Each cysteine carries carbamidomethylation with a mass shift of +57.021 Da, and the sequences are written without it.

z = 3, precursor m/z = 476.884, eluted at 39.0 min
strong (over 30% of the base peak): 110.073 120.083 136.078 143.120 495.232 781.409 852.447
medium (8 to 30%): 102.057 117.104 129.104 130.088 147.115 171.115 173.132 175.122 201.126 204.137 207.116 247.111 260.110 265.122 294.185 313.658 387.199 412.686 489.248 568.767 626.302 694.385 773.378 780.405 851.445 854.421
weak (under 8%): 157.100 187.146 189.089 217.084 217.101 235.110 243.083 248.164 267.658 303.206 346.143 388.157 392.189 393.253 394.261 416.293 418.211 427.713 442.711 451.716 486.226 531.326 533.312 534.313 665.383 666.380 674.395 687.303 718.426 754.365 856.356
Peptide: EYFSEFHANER
ID confidence: 0.99
PTMs: none; Chemical formula: C64H85N17O21; Intensity explained: 35%; Protein: Z1 domain-containing protein (MX635_10170, A0AAW8RBB1); Position in protein: 787-797; Organism: Carnobacterium divergens; Observed mass: 1427.630 Da; Order not shown by the fragments: E1-Y2, N9-E10
Marked peaks:
mz,ion
120.083,Imm-F
136.078,Imm-Y
495.232,y_8++
110.073,Imm-H
489.248,y_4
313.658,y_5++
265.122,a_2
568.767,y_9++
773.378,y_6
175.122,y_1
102.057,a_1
442.711,y_7-H2O++
451.716,y_7++
486.226,y_8-H2O++
418.211,y_3

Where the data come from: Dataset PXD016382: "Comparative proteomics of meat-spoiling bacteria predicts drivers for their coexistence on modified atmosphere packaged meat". Recorded for this sample: material: bacterial cells; medium: meat simulation medium; time: exponential growth phase. enzyme=trypsin. MS/MS on Q Exactive HF-X, fragmentation by HCD.